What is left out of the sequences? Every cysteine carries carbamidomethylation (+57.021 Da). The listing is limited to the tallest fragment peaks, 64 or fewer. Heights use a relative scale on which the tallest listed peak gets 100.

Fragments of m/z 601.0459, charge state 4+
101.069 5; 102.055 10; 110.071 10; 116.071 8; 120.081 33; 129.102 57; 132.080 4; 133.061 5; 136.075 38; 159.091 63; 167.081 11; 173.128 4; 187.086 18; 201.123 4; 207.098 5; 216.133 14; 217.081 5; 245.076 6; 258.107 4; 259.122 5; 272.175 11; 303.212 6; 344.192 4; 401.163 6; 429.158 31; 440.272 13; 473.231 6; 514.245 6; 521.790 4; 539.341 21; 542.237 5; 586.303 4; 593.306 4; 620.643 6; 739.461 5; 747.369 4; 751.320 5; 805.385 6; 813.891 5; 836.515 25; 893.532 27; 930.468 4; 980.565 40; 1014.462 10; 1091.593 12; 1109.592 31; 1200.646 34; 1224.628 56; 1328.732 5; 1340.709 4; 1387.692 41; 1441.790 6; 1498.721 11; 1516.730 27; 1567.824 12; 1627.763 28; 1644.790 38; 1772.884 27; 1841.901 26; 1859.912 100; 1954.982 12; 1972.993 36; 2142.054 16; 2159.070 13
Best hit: (-17.03)-QMWISKQEYDESGPSIVHRK
Probability: 0.99
Also possible: none in contention
Modified residues: cyclisation to pyroglutamate on the N-terminus
Formula: C106H161N29O33S
Calculated monoisotopic mass: 2400.1532 Da
Error: +0.5 ppm
Matched intensity: 83%
Cleavages seen: 16 of 19
Observed mass: 2400.154 Da
Residues whose order the peaks leave open: Q1-M2, S15-I16, R19-K20
Marked peaks: 101.07 imm(Q), 102.06 imm(E), 110.07 imm(H), 129.10 y1-H2O, 136.08 imm(Y), 159.09 imm(W), 173.13 internal IS-CO, 201.12 internal IS, 216.13 internal SK, 217.08 internal ES, 245.08 internal DE, 258.11 internal QE, 303.21 y2, 344.19 internal SKQ, 401.16 a3, 429.16 b3, 440.27 y3, 473.23 internal SKQE, 514.25 a4, 539.34 y4, 542.24 b4, 620.64 y16+++, 739.46 y6, 813.89 y14-H2O++, 836.52 y7, 893.53 y8, 930.47 y16++, 980.57 y9, 1014.46 b8, 1091.59 y10-H2O, 1109.59 y10, 1224.63 y11, 1387.69 y12, 1498.72 y13-H2O, 1516.73 y13, 1627.76 y14-NH3, 1644.79 y14, 1772.88 y15, 1841.90 y16-H2O, 1859.91 y16, 1954.98 y17-H2O, 1972.99 y17, 2142.05 y18-NH3, 2159.07 y18

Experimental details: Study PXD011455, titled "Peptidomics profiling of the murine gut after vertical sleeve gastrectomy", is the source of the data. The specimen is from Mus musculus. Conditions of this sample: extract: 80% acetonitrile supernatant, HLB solid phase extraction, reduced and alkylated peptides. Protease treatment was omitted before the peptides were measured. Source instrument: Q Exactive.